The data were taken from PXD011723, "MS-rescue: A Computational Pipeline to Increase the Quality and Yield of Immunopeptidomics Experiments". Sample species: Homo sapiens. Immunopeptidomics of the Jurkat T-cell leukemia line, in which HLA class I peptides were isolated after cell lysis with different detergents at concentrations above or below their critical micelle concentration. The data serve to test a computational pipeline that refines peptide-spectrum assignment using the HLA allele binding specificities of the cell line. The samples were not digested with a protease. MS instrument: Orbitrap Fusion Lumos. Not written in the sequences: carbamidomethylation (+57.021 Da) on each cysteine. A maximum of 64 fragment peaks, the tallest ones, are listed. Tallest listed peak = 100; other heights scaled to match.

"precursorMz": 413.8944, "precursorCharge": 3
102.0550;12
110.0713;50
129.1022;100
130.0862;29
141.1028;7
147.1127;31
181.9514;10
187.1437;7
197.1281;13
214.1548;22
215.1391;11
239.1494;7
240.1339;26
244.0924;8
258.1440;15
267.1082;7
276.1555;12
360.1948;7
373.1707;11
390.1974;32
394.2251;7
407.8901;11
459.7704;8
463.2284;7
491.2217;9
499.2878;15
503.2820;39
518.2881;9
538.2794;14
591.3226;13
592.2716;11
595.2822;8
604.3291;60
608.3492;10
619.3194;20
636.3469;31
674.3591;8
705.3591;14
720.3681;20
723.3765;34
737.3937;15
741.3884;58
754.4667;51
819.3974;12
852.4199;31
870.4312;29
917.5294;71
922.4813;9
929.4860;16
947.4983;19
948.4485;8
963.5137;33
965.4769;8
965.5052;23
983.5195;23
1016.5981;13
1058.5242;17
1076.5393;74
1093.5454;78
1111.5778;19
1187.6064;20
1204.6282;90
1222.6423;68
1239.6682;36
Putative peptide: KQIEHTLNEK [confident]
Monoisotopic mass: 1238.6619 Da | Cleavages seen: 9 of 9 | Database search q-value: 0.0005 | Measured neutral mass: 1238.661 Da | Stretches of unproven order: none
Fragment assignments:
129.1022  y1-H2O
1076.5393  b9-NH3
604.3291  y5
741.3884  y6
110.0713  Imm-H
503.2820  y4
1239.6682  precursor
723.3765  y6-H2O
390.1974  y3
147.1127  y1
852.4199  y7-H2O
636.3469  b5
130.0862  y1-NH3
870.4312  y7
240.1339  b2-NH3
983.5195  y8
965.5052  y8-H2O
720.3681  b6-NH3
619.3194  b5-NH3
947.4983  b8-NH3
1111.5778  y9
737.3937  b6
499.2878  b4
258.1440  y2-H2O
538.2794  b9-H2O²⁺
197.1281  internal TL-H2O
102.0550  Imm-E
276.1555  y2
215.1391  internal TL
407.8901  precursor-H2O³⁺
373.1707  y3-NH3
608.3492  a5
244.0924  internal NE
267.1082  internal EH
187.1437  internal TL-CO
360.1948  b6-H2O²⁺
239.1494  b2-H2O